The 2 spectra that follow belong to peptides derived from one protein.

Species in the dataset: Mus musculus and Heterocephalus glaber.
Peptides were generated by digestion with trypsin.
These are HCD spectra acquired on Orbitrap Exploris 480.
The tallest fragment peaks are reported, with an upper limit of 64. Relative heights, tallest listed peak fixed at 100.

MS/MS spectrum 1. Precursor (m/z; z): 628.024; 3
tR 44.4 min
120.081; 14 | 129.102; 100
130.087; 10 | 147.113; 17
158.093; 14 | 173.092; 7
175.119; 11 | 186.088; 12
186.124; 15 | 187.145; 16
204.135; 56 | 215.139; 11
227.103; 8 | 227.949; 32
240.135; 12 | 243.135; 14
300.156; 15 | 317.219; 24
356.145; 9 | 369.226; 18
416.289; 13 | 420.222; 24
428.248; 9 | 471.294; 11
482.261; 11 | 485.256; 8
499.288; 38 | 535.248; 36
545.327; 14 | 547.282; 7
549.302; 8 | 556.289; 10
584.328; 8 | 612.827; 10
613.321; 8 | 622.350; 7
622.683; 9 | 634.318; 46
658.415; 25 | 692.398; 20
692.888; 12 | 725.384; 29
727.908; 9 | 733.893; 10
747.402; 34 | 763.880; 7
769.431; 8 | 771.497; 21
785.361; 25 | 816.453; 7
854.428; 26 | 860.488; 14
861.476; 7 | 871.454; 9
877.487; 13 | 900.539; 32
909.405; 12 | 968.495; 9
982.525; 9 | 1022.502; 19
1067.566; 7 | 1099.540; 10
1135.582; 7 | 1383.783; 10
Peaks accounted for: {"147.113": "y1", "204.135": "y2", "317.219": "y3", "416.289": "y4", "545.327": "y5", "658.415": "y6", "771.497": "y7", "900.539": "y8", "1383.783": "y12", "692.398": "y12²⁺", "727.908": "y13²⁺", "877.487": "y16²⁺", "186.124": "b2", "428.248": "b4", "499.288": "b5", "725.384": "b7", "854.428": "b8", "982.525": "b9", "556.289": "b10²⁺", "612.827": "b11²⁺", "733.893": "b13²⁺", "129.102": "y1-H2O", "130.087": "y1-NH3", "482.261": "b5-NH3", "547.282": "b10-H2O²⁺", "471.294": "a5", "622.350": "parent-NH3³⁺", "215.139": "int. EL-CO", "227.103": "int. PE", "243.135": "int. EL", "300.156": "int. GEL", "356.145": "int. PEE", "622.683": "parent-NH3³⁺ 13C"}
Top hit: KGELAPEEKELLEVIGK (confidence 99%)
Probably mixed in: FKNENFEIIIVDTSGR (3+, m/z 628.00): y1 175.119, y4 420.222, y5 535.248, y6 634.318, y7 747.402, y8 860.488, b7 909.405, b8 1022.502, b9 1135.582

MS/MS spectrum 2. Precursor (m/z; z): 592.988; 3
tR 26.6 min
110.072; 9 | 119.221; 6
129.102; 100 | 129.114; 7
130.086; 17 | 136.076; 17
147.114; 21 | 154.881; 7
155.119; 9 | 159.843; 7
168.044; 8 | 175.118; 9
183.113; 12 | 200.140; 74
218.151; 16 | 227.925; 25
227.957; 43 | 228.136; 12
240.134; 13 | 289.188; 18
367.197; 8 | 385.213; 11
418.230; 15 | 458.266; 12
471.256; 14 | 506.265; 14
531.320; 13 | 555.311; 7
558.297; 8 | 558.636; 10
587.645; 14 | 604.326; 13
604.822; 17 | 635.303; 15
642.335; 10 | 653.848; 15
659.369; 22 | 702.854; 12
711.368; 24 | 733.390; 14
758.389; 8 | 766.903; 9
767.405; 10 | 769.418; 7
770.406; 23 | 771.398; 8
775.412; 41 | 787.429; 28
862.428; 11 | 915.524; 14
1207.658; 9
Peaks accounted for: {"147.114": "y1", "218.151": "y2", "289.188": "y3", "418.230": "y4", "531.320": "y5", "659.369": "y6", "787.429": "y7", "915.524": "y8", "458.266": "y8²⁺", "604.326": "y10²⁺", "653.848": "y11²⁺", "711.368": "y12²⁺", "775.412": "y13²⁺", "228.136": "b2", "471.256": "b4", "733.390": "b6", "367.197": "b6²⁺", "862.428": "b7", "129.102": "y1-H2O", "130.086": "y1-NH3", "642.335": "y6-NH3", "769.418": "y7-H2O", "770.406": "y7-NH3", "385.213": "y7-H2O²⁺", "702.854": "y12-NH3²⁺", "766.903": "y13-NH3²⁺", "771.398": "b13-H2O²⁺", "200.140": "a2", "506.265": "int. KDVY", "136.076": "Y immonium", "604.822": "y10²⁺ 13C", "767.405": "y13-NH3²⁺ 13C"}
Top hit: NLKDVYEKQQLEAAK (confidence 99%)

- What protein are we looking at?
  Ankyrin repeat and MYND domain-containing protein 2 (ANKMY2, A0A0P6JB52, Heterocephalus glaber).

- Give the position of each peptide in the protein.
  KGELAPEEKELLEVIGK (6-22), NLKDVYEKQQLEAAK (359-373).

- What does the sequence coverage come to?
  covered=32; length=441 residues; coverage=7%